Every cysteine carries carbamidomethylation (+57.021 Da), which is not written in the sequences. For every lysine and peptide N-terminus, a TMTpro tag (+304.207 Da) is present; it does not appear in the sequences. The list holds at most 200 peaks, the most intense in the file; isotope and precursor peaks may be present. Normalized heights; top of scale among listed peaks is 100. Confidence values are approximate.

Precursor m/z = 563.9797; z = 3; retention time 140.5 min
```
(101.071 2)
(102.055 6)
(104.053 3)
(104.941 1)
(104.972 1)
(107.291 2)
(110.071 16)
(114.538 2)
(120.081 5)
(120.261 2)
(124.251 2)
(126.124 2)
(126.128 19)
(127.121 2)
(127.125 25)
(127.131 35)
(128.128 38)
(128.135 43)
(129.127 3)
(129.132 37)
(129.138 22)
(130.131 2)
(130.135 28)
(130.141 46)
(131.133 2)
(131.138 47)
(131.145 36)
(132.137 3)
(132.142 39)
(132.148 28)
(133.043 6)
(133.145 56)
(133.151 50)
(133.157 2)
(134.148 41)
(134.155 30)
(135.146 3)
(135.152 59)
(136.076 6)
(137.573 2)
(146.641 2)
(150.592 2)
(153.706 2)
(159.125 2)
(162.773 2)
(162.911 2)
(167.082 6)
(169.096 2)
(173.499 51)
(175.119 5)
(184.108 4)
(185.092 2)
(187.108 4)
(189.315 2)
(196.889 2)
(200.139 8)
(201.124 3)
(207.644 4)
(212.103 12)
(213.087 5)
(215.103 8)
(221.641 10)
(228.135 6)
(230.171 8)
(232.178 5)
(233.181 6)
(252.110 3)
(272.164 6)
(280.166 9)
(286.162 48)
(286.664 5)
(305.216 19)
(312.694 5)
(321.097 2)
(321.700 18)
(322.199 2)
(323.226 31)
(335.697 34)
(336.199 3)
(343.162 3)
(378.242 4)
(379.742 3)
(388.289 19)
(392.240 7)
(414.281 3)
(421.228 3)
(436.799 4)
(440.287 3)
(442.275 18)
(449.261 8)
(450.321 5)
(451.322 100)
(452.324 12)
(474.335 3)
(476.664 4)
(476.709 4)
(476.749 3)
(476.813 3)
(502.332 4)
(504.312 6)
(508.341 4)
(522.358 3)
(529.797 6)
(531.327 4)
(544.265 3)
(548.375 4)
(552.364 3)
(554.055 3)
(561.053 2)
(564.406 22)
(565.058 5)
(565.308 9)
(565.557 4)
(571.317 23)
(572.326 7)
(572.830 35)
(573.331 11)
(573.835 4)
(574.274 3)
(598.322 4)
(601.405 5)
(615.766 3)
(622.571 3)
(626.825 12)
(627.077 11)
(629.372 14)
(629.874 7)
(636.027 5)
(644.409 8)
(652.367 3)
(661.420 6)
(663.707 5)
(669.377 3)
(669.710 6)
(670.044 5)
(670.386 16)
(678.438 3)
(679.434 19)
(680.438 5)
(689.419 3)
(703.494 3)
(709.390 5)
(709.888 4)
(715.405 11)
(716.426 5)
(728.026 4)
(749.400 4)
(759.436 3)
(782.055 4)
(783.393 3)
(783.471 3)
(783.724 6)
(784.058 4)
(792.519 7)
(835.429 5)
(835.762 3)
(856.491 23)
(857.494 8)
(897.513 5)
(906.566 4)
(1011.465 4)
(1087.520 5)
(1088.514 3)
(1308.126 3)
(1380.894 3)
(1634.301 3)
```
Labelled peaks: Imm-E = 102.06 | Imm-H = 110.07 | reporter ion = 126.12 | reporter ion = 126.13 | reporter ion = 127.12 | reporter ion = 127.13 | reporter ion = 127.13 | reporter ion = 128.13 | reporter ion = 128.14 | reporter ion = 129.13 | reporter ion = 129.13 | reporter ion = 129.14 | reporter ion = 130.13 | reporter ion = 130.14 | reporter ion = 130.14 | reporter ion = 131.13 | reporter ion = 131.14 | reporter ion = 131.15 | reporter ion = 132.14 | reporter ion = 132.14 | reporter ion = 132.15 | reporter ion = 133.15 | reporter ion = 133.15 | reporter ion = 133.16 | reporter ion = 134.15 | reporter ion = 134.16 | reporter ion = 135.15 | reporter ion = 135.15 | Imm-Y = 136.08 | y1 = 175.12 | b1++ = 221.64 | b2++ = 286.16 | b2++ isotope = 286.66 | whole tag = 305.22 | b3++ = 335.70 | b3++ isotope = 336.20 | b4++ = 392.24 | a1 = 414.28 | b1 = 442.28 | b2 = 571.32 | b2 isotope = 572.33 | b3 = 670.39 | b11-H2O++ = 749.40 | b4 = 783.47
Plausible peptides:
#1 HEVLEGNVGYLR: strong
PTMs: only the fixed ones | Calculated monoisotopic mass: 1688.9171 Da | Bond coverage: 5 of 11 | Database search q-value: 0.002 | Precursor neutral mass: 1688.917 Da

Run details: In terms of species, the sample is from Mus musculus. Digestion: trypsin. For these measurements the instrument was Orbitrap Fusion and fragmentation was done by HCD.